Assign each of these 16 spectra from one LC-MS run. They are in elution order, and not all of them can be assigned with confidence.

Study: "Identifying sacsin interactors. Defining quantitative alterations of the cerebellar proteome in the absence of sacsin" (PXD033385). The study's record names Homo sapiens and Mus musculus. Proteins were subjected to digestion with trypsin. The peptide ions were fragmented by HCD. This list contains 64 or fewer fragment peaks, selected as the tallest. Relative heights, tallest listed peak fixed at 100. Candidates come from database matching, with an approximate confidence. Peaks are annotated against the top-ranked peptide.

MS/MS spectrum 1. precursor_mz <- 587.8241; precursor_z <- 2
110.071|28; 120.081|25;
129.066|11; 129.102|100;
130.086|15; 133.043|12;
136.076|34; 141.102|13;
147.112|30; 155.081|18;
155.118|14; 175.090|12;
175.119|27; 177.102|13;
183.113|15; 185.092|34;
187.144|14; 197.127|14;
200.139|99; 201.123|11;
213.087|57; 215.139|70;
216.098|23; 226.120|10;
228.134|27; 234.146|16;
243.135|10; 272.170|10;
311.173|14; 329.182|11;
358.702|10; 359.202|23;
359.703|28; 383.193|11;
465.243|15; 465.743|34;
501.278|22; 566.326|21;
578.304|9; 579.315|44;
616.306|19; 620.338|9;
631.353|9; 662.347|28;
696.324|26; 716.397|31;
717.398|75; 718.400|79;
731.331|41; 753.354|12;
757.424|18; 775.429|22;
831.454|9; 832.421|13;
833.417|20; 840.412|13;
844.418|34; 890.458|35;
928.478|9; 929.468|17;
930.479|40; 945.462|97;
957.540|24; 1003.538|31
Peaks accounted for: 147.112 = y1; 234.146 = y2; 662.347 = y6; 775.429 = y7; 890.458 = y8; 1003.538 = y9; 129.102 = y1-H2O; 130.086 = y1-NH3; 757.424 = y7-H2O; 383.193 = b3-NH3; 579.315 = prec-NH3^2+
Call: (+43.01)-KLDLSNVQSK
Estimated probability: 40%
Close rivals: none of these [60%]
Observed mass: 1173.634 Da

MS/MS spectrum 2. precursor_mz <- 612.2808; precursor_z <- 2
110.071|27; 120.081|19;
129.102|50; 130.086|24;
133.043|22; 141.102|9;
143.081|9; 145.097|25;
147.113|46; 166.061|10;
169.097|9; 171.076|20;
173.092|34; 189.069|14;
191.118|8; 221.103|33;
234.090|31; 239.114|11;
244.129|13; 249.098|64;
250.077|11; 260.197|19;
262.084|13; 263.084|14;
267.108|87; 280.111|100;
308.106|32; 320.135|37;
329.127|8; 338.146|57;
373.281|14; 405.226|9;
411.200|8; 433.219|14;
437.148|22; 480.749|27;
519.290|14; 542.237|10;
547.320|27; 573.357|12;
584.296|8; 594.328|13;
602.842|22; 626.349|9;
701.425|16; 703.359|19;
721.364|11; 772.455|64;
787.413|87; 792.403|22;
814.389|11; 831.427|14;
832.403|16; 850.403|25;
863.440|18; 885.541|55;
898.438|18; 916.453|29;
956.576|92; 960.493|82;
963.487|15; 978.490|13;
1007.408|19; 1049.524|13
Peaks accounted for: 147.113 = y1; 787.413 = y7; 916.453 = y8; 308.106 = b2; 437.148 = b3; 129.102 = y1-H2O; 130.086 = y1-NH3; 898.438 = y8-H2O; 133.043 = a1; 280.111 = a2; 411.200 = PANQ internal; 542.237 = PANQM internal; 120.081 = imm(F)
Call: C(+57.02)FEPANQMVK
Estimated probability: 45%
Close rivals: none of these [55%]
Observed mass: 1222.547 Da

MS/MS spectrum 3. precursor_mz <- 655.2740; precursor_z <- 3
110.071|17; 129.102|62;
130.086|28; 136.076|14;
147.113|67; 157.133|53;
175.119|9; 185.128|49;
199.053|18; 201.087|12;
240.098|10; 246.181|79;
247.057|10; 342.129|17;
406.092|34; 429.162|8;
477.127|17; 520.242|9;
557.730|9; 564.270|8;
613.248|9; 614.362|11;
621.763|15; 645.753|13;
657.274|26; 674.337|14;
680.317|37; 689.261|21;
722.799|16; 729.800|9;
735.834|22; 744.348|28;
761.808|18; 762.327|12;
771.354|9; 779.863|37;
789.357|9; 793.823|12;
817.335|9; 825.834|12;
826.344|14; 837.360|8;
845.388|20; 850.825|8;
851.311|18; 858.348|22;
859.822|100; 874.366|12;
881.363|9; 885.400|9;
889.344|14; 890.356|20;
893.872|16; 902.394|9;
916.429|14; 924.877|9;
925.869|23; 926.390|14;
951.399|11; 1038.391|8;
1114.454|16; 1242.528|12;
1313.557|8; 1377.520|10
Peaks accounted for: 147.113 = y1; 246.181 = y2; 674.337 = y6; 789.357 = y7; 680.317 = y11^2+; 744.348 = y12^2+; 779.863 = y13^2+; 845.388 = y14^2+; 406.092 = b3; 477.127 = b4; 1038.391 = b8; 645.753 = b10^2+; 1377.520 = b11; 689.261 = b11^2+; 859.822 = b14^2+; 129.102 = y1-H2O; 130.086 = y1-NH3; 771.354 = y7-H2O; 735.834 = y12-NH3^2+; 902.394 = y15-NH3^2+; 850.825 = b14-H2O^2+; 851.311 = b14-NH3^2+; 247.057 = a2; 342.129 = PED internal; 429.162 = DSPE internal; 110.071 = imm(H); 136.076 = imm(Y)
Call: C(+39.99)MMAQYNRHDSPEDVK
Estimated probability: 75%
Close rivals: none of these [25%]
Observed mass: 1962.800 Da

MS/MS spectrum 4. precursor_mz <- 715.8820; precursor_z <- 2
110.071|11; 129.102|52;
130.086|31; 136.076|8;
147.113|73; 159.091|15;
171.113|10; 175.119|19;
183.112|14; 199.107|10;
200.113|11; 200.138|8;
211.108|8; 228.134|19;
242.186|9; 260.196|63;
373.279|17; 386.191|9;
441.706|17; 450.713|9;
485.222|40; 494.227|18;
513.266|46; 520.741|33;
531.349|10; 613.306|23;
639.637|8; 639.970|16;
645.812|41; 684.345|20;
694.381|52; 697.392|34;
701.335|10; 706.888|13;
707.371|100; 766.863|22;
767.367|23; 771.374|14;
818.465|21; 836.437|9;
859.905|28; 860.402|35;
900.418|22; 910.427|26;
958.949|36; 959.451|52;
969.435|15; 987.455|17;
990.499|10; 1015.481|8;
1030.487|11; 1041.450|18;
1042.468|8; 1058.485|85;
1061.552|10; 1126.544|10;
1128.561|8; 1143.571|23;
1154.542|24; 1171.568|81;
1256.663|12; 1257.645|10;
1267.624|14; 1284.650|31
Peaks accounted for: 147.113 = y1; 260.196 = y2; 373.279 = y3; 531.349 = y5; 818.465 = y8; 990.499 = y10; 1061.552 = y11; 200.113 = b1; 613.306 = b6; 684.345 = b7; 771.374 = b8; 386.191 = b8^2+; 900.418 = b9; 450.713 = b9^2+; 987.455 = b10; 494.227 = b10^2+; 1058.485 = b11; 1171.568 = b12; 1284.650 = b13; 129.102 = y1-H2O; 130.086 = y1-NH3; 242.186 = y2-H2O; 441.706 = b9-H2O^2+; 969.435 = b10-H2O; 485.222 = b10-H2O^2+; 1041.450 = b11-NH3; 520.741 = b11-H2O^2+; 1154.542 = b12-NH3; 1267.624 = b13-NH3; 959.451 = a10; 1030.487 = a11; 1143.571 = a12; 1256.663 = a13; 707.371 = prec-NH3^2+; 171.113 = AV internal; 228.134 = VAG internal
Call: (+43.01)-RAVAGDASESALLK
Estimated probability: 70%
Close rivals: none of these [30%]
Observed mass: 1429.749 Da

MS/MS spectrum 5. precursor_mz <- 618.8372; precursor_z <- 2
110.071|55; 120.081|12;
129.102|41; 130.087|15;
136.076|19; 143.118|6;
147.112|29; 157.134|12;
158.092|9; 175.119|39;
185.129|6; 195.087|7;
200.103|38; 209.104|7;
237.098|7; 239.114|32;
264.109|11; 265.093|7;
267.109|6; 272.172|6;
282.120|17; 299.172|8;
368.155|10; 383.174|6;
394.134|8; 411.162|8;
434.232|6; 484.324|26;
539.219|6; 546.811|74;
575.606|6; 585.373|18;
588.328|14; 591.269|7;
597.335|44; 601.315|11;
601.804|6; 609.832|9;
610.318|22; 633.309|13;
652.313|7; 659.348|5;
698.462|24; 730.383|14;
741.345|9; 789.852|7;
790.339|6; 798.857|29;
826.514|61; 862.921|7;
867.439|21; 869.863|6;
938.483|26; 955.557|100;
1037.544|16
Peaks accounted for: 175.119 = y1; 484.324 = y4; 585.373 = y5; 698.462 = y6; 826.514 = y7; 955.557 = y8; 546.811 = y9^2+; 282.120 = b2; 411.162 = b3; 539.219 = b4; 158.092 = y1-NH3; 264.109 = b2-H2O; 609.832 = prec-H2O^2+; 239.114 = HE-CO internal; 267.109 = HE internal; 110.071 = imm(H)
Call: (+43.01)-THEQLTPLVR
Estimated probability: 85%
Close rivals: none of these [15%]
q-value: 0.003
Observed mass: 1235.660 Da

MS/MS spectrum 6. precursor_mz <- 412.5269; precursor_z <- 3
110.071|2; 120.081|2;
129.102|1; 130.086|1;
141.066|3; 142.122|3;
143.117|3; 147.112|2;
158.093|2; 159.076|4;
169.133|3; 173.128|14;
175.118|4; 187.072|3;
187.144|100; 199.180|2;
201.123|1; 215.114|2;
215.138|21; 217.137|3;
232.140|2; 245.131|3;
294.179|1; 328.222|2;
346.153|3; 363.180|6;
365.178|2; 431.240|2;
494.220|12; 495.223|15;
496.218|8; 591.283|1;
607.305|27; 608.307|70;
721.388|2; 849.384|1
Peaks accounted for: 147.112 = y1; 294.179 = y2; 431.240 = y3; 849.384 = y6; 201.123 = b2; 129.102 = y1-H2O; 130.086 = y1-NH3; 173.128 = a2; 110.071 = imm(H); 120.081 = imm(F)
Call: SLGEESW(+15.99)HFK
Estimated probability: 40%
Close rivals: none of these [60%]
Observed mass: 1234.559 Da

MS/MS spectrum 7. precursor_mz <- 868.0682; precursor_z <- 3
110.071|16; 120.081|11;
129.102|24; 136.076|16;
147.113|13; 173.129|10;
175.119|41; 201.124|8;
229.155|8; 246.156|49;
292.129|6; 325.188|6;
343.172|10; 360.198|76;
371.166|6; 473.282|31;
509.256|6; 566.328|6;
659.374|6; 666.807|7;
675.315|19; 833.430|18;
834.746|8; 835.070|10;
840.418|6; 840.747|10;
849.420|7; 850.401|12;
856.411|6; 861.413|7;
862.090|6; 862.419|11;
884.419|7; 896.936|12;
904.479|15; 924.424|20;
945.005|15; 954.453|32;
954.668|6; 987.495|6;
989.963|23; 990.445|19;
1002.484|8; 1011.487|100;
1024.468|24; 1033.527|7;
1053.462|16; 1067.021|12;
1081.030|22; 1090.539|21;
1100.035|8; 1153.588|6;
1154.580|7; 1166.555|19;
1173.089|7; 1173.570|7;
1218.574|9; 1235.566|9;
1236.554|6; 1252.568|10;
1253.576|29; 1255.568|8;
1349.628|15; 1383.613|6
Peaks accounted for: 175.119 = y1; 246.156 = y2; 360.198 = y3; 473.282 = y4; 1252.568 = y11; 1349.628 = y12; 675.315 = y12^2+; 924.424 = b8; 1053.462 = b9; 1166.555 = b10; 1253.576 = b11; 896.936 = b16^2+; 954.453 = b17^2+; 989.963 = b18^2+; 343.172 = y3-NH3; 1235.566 = b11-H2O; 1236.554 = b11-NH3; 666.807 = b12-H2O^2+; 173.129 = LS-CO internal; 201.124 = LS internal; 120.081 = imm(F)
Call: AFTGREFDELSPSAQRDAC(+47.98)LNAR
Estimated probability: 90%
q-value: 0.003
Observed mass: 2601.183 Da

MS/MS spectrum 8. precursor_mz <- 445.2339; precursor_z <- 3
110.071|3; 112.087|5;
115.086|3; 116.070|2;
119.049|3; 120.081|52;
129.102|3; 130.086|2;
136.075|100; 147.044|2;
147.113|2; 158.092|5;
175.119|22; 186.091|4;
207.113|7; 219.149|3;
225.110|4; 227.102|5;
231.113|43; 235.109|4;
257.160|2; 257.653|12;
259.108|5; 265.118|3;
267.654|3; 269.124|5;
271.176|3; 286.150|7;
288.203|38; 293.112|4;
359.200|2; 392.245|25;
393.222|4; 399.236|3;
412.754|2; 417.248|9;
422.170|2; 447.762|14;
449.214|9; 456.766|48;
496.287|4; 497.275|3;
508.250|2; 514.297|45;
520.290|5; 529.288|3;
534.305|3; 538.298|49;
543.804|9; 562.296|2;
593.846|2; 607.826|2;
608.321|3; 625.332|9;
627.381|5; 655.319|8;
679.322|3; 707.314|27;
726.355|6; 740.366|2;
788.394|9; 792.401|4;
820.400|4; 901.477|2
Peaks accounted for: 175.119 = y1; 288.203 = y2; 417.248 = y3; 514.297 = y4; 257.653 = y4^2+; 627.381 = y5; 392.245 = y6^2+; 456.766 = y7^2+; 538.298 = y8^2+; 359.200 = y8^3+; 259.108 = b2; 422.170 = b3; 707.314 = b5; 820.400 = b6; 158.092 = y1-NH3; 271.176 = y2-NH3; 399.236 = y3-H2O; 496.287 = y4-H2O; 497.275 = y4-NH3; 447.762 = y7-H2O^2+; 529.288 = y8-H2O^2+; 231.113 = a2; 679.322 = a5; 792.401 = a6; 227.102 = PE internal; 265.118 = YE-CO internal; 286.150 = ER internal; 293.112 = YE internal; 449.214 = YER internal; 562.296 = YERL internal; 112.087 = imm(R-NH3); 120.081 = imm(F); 136.075 = imm(Y)
Call: (-18.01)-EFYERLPELR
Estimated probability: 75%
Close rivals: none of these [25%]
Observed mass: 1332.680 Da

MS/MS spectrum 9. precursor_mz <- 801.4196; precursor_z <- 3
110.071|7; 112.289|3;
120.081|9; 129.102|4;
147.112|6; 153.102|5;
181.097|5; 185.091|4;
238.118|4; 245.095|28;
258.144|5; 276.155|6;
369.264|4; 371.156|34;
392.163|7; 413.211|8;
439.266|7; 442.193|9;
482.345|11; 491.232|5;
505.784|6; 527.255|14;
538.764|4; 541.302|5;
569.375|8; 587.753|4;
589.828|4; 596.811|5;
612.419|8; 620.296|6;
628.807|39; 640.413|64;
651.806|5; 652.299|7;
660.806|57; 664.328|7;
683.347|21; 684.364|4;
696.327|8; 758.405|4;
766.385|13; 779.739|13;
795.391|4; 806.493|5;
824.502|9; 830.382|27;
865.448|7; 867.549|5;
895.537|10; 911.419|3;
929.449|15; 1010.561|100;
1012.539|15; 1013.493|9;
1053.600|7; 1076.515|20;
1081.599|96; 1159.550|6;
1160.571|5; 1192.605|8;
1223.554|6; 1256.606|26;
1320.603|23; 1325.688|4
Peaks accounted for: 147.112 = y1; 276.155 = y2; 1013.493 = b10; 664.328 = b13^2+; 129.102 = y1-H2O; 258.144 = y2-H2O
Call: GSSTERPQLGSQVDLGRVKMEK
Estimated probability: 35%
Close rivals: none of these [65%]
Observed mass: 2401.237 Da

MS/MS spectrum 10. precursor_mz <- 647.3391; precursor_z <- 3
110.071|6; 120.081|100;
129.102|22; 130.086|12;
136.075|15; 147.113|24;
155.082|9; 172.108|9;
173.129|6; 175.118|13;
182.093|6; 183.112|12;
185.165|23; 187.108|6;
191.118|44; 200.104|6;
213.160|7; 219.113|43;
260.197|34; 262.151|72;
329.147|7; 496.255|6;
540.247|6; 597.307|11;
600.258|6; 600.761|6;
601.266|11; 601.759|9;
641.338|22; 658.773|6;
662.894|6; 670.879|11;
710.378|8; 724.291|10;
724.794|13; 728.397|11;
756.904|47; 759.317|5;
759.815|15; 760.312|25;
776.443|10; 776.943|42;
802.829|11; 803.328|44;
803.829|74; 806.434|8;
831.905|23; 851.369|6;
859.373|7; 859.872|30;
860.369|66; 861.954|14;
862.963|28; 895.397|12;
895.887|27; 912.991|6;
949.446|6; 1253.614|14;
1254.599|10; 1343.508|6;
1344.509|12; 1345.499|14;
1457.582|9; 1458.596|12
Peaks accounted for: 147.113 = y1; 260.197 = y2; 670.879 = y12^2+; 728.397 = y13^2+; 756.904 = y14^2+; 806.434 = y15^2+; 200.104 = b2; 329.147 = b3; 600.258 = b6; 129.102 = y1-H2O; 130.086 = y1-NH3; 861.954 = y16-H2O^2+; 182.093 = b2-H2O; 831.905 = b16-H2O^2+; 172.108 = a2; 641.338 = prec-H2O^3+
Call: QAT(+27.99)VGDVNTDRPGLLDLK
Estimated probability: 40%
Close rivals: none of these [60%]
Observed mass: 1938.995 Da

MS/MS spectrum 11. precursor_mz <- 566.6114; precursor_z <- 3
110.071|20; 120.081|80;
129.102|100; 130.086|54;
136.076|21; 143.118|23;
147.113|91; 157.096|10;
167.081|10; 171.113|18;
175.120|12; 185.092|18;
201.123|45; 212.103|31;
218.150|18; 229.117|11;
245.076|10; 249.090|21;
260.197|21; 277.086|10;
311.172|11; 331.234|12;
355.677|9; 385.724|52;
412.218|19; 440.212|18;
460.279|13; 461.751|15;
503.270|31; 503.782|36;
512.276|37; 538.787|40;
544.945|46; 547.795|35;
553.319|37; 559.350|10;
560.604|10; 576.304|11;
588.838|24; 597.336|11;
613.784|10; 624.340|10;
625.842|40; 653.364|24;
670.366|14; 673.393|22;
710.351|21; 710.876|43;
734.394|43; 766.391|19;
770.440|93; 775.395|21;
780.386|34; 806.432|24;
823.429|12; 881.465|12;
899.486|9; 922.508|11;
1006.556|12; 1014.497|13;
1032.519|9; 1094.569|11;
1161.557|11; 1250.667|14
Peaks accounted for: 147.113 = y1; 260.197 = y2; 1006.556 = y9; 503.782 = y9^2+; 553.319 = y10^2+; 588.838 = y11^2+; 653.364 = y12^2+; 710.876 = y13^2+; 775.395 = y14^2+; 277.086 = b2; 129.102 = y1-H2O; 130.086 = y1-NH3; 766.391 = y14-H2O^2+; 249.090 = a2; 544.945 = prec-CH4SO^3+; 560.604 = prec-NH3^3+; 120.081 = imm(F)
Call: M(+15.99)EDEAVLDRGASFLK isolated at M+1
Estimated probability: 99%
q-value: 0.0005
Observed mass: 1696.812 Da (M+1 peak)

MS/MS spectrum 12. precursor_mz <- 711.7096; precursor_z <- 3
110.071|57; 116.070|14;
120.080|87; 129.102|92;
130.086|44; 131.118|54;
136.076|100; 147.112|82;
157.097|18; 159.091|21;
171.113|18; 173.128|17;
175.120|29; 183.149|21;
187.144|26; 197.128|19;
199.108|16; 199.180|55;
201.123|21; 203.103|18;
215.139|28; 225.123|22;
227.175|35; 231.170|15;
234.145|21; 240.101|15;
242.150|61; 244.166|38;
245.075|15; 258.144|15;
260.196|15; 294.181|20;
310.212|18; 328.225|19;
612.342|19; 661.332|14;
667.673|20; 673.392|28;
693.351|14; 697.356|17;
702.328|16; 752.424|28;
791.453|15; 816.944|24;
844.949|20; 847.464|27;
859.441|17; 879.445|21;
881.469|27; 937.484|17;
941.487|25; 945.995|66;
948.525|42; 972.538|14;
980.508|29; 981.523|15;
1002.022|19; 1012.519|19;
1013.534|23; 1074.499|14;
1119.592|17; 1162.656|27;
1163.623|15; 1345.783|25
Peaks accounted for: 147.112 = y1; 260.196 = y2; 187.144 = y3^2+; 1345.783 = y12; 673.392 = y12^2+; 752.424 = y14^2+; 816.944 = y15^2+; 881.469 = y16^2+; 945.995 = y17^2+; 242.150 = b2; 129.102 = y1-H2O; 130.086 = y1-NH3; 937.484 = y17-NH3^2+; 225.123 = b2-NH3; 120.080 = imm(F)
Call: LQEEEGTPFTAIREASLLK isolated at M+1
Estimated probability: 90%
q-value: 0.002
Observed mass: 2132.107 Da (M+1 peak)

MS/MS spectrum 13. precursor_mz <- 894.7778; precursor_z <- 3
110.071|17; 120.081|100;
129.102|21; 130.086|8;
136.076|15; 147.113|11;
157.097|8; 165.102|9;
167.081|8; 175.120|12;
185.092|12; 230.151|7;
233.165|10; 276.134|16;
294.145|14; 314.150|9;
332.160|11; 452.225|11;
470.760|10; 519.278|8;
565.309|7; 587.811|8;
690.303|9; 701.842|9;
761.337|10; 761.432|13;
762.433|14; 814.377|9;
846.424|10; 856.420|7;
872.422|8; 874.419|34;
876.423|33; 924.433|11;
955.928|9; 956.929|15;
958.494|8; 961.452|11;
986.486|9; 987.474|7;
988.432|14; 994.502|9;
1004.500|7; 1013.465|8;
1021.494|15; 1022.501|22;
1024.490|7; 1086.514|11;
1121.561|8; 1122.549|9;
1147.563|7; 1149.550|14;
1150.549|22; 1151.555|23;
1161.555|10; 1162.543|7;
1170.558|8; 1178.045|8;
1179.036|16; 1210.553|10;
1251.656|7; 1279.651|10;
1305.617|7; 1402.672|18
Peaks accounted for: 147.113 = y1; 814.377 = y8; 961.452 = y9; 1161.555 = y11; 1305.617 = y13; 1402.672 = y14; 701.842 = y14^2+; 519.278 = b4; 1279.651 = b12; 1021.494 = b20^2+; 129.102 = y1-H2O; 130.086 = y1-NH3; 332.160 = y3-NH3; 1024.490 = y21-H2O^2+; 470.760 = b9-H2O^2+; 587.811 = b11-H2O^2+; 1086.514 = b21-NH3^2+; 1251.656 = a12; 110.071 = imm(H); 120.081 = imm(F)
Call: RHPQPLAASFSSPGSSLFSSFSGAMK isolated at M+1
Estimated probability: 90%
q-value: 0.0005
Observed mass: 2681.312 Da (M+1 peak)

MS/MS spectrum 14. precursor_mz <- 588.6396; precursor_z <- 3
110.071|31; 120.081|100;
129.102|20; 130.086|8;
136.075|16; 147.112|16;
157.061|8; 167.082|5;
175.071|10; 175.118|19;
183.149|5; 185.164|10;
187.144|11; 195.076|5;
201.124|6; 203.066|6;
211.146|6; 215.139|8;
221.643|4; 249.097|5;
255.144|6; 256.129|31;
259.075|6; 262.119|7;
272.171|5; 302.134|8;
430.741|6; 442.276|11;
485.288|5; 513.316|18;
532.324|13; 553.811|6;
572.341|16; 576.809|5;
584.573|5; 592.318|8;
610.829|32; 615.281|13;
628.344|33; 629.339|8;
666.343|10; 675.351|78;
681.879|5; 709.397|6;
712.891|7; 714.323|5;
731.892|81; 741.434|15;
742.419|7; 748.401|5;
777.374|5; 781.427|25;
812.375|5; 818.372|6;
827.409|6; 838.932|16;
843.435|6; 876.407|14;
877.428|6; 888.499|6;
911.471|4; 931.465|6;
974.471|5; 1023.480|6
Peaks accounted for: 175.118 = y1; 272.171 = y2; 532.324 = y4; 430.741 = y7^2+; 553.811 = y9^2+; 610.829 = y10^2+; 675.351 = y11^2+; 731.892 = y12^2+; 781.427 = y13^2+; 838.932 = y14^2+; 203.066 = b2; 302.134 = b3; 255.144 = y2-NH3; 629.339 = y5-H2O; 666.343 = y11-H2O^2+; 175.071 = a2; 183.149 = LP-CO internal; 211.146 = LP internal; 262.119 = NF internal; 120.081 = imm(F)
Call: SS(+27.99)VLENFVGRDFLPR
Estimated probability: 65%
Close rivals: S(+27.99)SVLENFVGRDFLPR [20%]; none of these [15%]
Observed mass: 1762.897 Da

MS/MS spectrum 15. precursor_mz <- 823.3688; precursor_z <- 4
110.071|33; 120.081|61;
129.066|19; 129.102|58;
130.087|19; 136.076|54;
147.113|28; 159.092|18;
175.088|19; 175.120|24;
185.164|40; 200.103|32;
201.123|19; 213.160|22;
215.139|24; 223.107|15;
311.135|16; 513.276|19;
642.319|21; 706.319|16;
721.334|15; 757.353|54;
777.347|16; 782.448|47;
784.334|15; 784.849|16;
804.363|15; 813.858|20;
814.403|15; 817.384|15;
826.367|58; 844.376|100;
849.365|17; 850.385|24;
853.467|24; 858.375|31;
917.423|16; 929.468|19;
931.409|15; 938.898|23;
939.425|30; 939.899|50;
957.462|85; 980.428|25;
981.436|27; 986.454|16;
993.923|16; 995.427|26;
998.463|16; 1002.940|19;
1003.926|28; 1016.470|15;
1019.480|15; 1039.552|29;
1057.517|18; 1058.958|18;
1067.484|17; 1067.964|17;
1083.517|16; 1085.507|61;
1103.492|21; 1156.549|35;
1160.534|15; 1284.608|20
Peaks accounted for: none
Call: no reliable match
Observed mass: 3289.446 Da

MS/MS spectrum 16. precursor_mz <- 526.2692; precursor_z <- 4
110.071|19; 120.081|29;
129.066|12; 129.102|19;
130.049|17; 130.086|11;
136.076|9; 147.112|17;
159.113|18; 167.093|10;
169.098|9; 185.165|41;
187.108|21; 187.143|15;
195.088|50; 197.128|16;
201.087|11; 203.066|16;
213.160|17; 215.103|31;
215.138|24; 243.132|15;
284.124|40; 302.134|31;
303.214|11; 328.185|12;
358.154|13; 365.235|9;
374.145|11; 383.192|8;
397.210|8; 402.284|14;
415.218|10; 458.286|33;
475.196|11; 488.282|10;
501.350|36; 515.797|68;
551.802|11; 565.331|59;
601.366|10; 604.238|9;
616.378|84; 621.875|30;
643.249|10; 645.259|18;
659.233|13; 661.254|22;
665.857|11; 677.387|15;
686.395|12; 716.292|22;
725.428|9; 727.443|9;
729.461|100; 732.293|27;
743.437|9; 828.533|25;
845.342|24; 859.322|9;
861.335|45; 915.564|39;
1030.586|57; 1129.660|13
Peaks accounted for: 147.112 = y1; 187.143 = y3^2+; 616.378 = y5; 729.461 = y6; 365.235 = y6^2+; 828.533 = y7; 243.132 = b2; 358.154 = b3; 129.102 = y1-H2O; 130.086 = y1-NH3; 215.138 = a2; 120.081 = imm(F); 136.076 = imm(Y)
Call: LEDDFDEYIMVIENIIK isolated at M+3
Estimated probability: 65%
Close rivals: none of these [35%]
Observed mass: 2101.048 Da (M+3 peak)